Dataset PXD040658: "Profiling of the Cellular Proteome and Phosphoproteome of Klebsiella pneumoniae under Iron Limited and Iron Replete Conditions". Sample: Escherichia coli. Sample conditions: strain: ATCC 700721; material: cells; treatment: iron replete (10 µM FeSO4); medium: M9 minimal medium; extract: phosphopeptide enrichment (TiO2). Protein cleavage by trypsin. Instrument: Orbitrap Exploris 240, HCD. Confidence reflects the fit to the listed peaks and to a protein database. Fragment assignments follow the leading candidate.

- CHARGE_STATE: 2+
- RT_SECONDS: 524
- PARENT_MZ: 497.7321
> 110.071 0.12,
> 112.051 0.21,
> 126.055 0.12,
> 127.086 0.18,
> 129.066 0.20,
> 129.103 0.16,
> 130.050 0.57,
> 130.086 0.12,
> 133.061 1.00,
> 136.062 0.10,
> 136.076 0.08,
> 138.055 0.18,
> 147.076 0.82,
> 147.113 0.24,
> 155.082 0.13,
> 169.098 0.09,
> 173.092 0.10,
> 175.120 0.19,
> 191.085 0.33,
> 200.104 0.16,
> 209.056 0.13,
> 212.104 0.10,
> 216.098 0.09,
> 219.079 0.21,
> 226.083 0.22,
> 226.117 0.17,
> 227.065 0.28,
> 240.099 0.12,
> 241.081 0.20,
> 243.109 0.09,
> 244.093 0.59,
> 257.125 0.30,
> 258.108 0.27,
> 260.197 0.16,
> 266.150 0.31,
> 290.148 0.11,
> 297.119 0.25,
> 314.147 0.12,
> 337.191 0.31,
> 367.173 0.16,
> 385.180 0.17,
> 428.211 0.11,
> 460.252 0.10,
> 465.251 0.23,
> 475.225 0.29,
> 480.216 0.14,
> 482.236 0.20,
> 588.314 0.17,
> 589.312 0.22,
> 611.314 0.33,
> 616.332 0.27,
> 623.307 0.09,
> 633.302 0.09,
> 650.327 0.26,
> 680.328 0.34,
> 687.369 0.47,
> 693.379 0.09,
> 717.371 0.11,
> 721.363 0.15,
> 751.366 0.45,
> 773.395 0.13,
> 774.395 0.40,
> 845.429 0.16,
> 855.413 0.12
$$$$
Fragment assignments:
y1 147.113
y2 260.197
y5 623.307
y6 680.328
y7 751.366
b2 244.093
y1-H2O 129.103
y1-NH3 130.086
y6-CH4SO 616.332
y7-CH4SO 687.369
b2-H2O 226.083
b2-NH3 227.065
b3-H2O 297.119
a2 216.098
Proposed peptides: {"DQAGSM[Oxidation]ELK": "99%"}
PTMs: oxidation on M6; Molecular formula: C39H67N11O17S; Mass error: +6.0 ppm; Matched intensity: 26%; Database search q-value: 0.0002; Protein match: Sulfate adenylyltransferase subunit 2 (cysD, Q8X7X4); Species: Escherichia coli
Likely also present: QNAAPPAAQQ [z=2] - y1 147.076, b2 243.109, b3 314.147, b5 482.236, y6 611.314, b7 650.327, b8 721.363